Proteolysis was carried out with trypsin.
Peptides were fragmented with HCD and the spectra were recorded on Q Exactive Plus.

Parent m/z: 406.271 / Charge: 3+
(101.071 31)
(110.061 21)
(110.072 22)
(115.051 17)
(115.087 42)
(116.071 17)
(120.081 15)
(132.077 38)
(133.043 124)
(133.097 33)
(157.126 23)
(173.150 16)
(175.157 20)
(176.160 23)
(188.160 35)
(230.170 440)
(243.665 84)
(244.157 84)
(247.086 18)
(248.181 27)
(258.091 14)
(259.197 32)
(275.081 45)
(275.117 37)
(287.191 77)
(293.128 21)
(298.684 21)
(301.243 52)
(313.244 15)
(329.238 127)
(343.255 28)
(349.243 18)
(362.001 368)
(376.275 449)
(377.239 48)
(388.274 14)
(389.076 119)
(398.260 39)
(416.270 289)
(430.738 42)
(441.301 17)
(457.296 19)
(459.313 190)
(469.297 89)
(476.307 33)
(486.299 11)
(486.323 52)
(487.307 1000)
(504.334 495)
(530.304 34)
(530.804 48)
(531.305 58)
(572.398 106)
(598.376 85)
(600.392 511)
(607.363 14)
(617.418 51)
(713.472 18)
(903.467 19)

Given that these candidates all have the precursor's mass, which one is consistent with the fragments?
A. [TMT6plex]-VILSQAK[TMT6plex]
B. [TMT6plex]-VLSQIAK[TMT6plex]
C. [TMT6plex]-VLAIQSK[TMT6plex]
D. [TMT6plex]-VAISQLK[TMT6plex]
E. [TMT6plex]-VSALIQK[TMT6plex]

[TMT6plex]-VSALIQK[TMT6plex], option E. Ion types: b and y; matched: 2 for A, 2 for B, 2 for C, 4 for D and 8 for E.

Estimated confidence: 0.98
Assignments: 101.071 -> imm(Q), 230.170 -> whole tag, 244.157 -> y2-NH3(2+), 301.243 -> a1, 329.238 -> b1, 376.275 -> y1, 388.274 -> a2, 398.260 -> b2-H2O, 416.270 -> b2, 459.313 -> a3, 469.297 -> b3-H2O, 486.323 -> y2-H2O, 487.307 -> b3, 504.334 -> y2, 572.398 -> a4, 600.392 -> b4, 617.418 -> y3, 713.472 -> b5